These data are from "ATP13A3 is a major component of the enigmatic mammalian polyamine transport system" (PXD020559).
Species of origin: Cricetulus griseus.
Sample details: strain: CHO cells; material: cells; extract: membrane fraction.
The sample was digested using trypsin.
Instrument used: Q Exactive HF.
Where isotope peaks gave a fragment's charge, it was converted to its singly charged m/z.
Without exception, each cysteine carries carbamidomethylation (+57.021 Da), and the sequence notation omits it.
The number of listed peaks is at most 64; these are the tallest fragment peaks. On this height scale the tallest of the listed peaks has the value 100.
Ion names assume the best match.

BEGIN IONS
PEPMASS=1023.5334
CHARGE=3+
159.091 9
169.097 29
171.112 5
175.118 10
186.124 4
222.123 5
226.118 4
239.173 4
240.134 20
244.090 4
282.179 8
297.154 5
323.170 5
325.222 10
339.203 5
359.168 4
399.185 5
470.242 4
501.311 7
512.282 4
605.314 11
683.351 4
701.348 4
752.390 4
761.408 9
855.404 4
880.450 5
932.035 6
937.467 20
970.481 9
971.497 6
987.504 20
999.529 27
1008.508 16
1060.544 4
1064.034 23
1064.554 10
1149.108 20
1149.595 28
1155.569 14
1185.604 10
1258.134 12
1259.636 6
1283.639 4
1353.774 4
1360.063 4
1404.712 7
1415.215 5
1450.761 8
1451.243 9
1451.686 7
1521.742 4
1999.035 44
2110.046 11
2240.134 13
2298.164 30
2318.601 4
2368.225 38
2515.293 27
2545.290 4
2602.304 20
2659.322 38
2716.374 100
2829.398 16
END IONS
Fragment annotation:
- 175.118: y1
- 605.314: y4
- 761.408: y5
- 987.504: y7
- 999.529: y16^2+
- 1064.034: y17^2+
- 2240.134: y18
- 1149.108: y19^2+
- 2368.225: y20
- 2515.293: y21
- 1258.134: y21^2+
- 2602.304: y22
- 2659.322: y23
- 2716.374: y24
- 2829.398: y25
- 1415.215: y25^2+
- 1450.761: y26^2+
- 169.097: b2
- 240.134: b3
- 701.348: b8
- 970.481: y7-NH3
- 1283.639: y10-NH3
- 2110.046: y17-NH3
- 222.123: b3-H2O
- 683.351: b8-H2O
- 171.112: internal LG
- 282.179: internal PAL
- 512.282: internal PMGLL
- 159.091: immonium W
Possible peptides:
1. APALGGSFAGIEPMGLLWALEPERPFWR - 99%
Mods: none
Calculated monoisotopic mass: 3067.5742 Da
Explained intensity: 62%
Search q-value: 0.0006
Neutral mass: 3067.578 Da
Order taken from the database: A1-P2, P13-E21, P22-E23, P25-W27